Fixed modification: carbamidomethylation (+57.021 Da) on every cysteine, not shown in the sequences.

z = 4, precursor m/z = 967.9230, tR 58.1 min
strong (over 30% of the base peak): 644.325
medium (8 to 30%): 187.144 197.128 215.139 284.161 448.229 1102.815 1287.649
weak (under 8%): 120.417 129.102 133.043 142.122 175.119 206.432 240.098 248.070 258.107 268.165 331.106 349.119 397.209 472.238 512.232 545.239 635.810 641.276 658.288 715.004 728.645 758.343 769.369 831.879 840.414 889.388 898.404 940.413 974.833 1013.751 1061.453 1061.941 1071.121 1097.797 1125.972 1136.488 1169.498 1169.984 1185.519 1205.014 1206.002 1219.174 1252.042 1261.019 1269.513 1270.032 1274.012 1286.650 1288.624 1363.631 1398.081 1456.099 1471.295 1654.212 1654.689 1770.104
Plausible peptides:
1. LTSCTPGLEDEKEASENETDMEDPREIQTDSWR	90%
Modified residues: only the fixed ones; Monoisotopic mass: 3867.6687 Da; Explained intensity: 71%; Bond coverage: 15 of 32; Protein: Nesprin-2 (SYNE2, Q8WXH0); Position in protein: 6347-6379; Protein's organism: Homo sapiens; Precursor neutral mass: 3867.663 Da; Stretches of unproven order: L1-T2, S3-C4, T5-L8, E9-D10, E11-K12, A14-S15, N17-T19, E22-D23, P24-T29, S31-W32
Explained peaks:
m/z 133.043: imm C(cam)
m/z 175.119: y1
m/z 187.144: a2
m/z 197.128: b2-H2O
m/z 215.139: b2
m/z 248.070: internal SC
m/z 268.165: internal PGL
m/z 284.161: b3-H2O
m/z 331.106: internal TSC-H2O
m/z 349.119: internal TSC
m/z 397.209: internal PGLE
m/z 448.229: y3
m/z 472.238: internal EIQT
m/z 512.232: internal PGLED
m/z 545.239: b5-H2O
m/z 635.810: y10-NH3^2
m/z 641.276: internal PGLEDE
m/z 644.325: y10^2
m/z 831.879: y13^2
m/z 889.388: y14^2
m/z 1013.751: y25^3
m/z 1061.453: y17^2
m/z 1102.815: b29^3
m/z 1125.972: y18^2
m/z 1136.488: y29^3
m/z 1169.498: b21^2
m/z 1185.519: b11-H2O
m/z 1205.014: y20^2
m/z 1261.019: y21-NH3^2
m/z 1269.513: y21^2
m/z 1287.649: y10
m/z 1398.081: y23^2

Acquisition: Species of origin: Homo sapiens. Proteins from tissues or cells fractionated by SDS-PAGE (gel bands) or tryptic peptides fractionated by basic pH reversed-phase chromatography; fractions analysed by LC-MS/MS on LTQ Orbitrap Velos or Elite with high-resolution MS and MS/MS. Recorded for this sample: clinical group: histologically normal; time: adult; material: testis; extract: basic reversed-phase peptide fractionation; method: basic reversed-phase fractionation, LTQ Orbitrap Elite; fraction: 20. Enzyme used for proteolysis: trypsin. Frag. method: HCD.